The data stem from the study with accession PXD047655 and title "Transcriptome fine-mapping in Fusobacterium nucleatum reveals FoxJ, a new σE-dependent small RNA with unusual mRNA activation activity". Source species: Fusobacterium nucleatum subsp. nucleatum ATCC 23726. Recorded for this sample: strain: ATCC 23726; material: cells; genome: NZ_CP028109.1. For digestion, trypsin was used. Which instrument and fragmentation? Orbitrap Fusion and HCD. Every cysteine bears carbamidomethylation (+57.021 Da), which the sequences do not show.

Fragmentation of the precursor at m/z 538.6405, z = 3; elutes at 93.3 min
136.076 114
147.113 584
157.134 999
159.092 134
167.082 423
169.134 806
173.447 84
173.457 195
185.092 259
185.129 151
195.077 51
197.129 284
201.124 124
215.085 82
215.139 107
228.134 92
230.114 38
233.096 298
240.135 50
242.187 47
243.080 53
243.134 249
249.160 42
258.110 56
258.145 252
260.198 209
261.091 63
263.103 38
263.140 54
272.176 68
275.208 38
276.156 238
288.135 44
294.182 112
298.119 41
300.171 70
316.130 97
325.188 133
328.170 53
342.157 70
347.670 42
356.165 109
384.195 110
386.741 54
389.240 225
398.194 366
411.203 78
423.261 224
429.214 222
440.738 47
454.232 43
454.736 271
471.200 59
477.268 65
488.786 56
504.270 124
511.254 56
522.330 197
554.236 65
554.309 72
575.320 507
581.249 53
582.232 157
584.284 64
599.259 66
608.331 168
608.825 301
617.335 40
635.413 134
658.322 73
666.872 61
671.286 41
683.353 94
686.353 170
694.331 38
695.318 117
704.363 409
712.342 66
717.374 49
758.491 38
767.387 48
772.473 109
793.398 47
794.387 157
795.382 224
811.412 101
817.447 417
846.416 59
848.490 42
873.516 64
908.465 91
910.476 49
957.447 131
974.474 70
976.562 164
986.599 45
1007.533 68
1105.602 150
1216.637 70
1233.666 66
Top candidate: AIPVQEGFHIVYLK [very strong, 99%]
Formula: C78H120N18O19
Precursor mass error: +1.2 ppm
Bonds covered: 11 of 13
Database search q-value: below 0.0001
Source protein: peptidylprolyl isomerase (HMPREF0397_1431, D5RDZ6)
Species: Fusobacterium nucleatum
Order not fixed by the main ion series: A1-I2, G7-F8
Fragment matches: {"136.076": "imm. Y", "147.113": "y1", "157.134": "a2", "185.129": "b2", "242.187": "y2-H2O", "260.198": "y2", "325.188": "internal PVQ", "342.157": "internal GFH", "386.741": "y6++", "423.261": "y3", "454.232": "internal PVQE", "471.200": "internal EGFH", "477.268": "y12+++", "488.786": "y8++", "511.254": "internal PVQEG", "522.330": "y4", "608.331": "y10-H2O++", "608.825": "y10-NH3++", "617.335": "y10++", "635.413": "y5", "658.322": "internal PVQEGF", "666.872": "y11++", "772.473": "y6", "976.562": "y8", "1105.602": "y9", "1216.637": "y10-NH3", "1233.666": "y10"}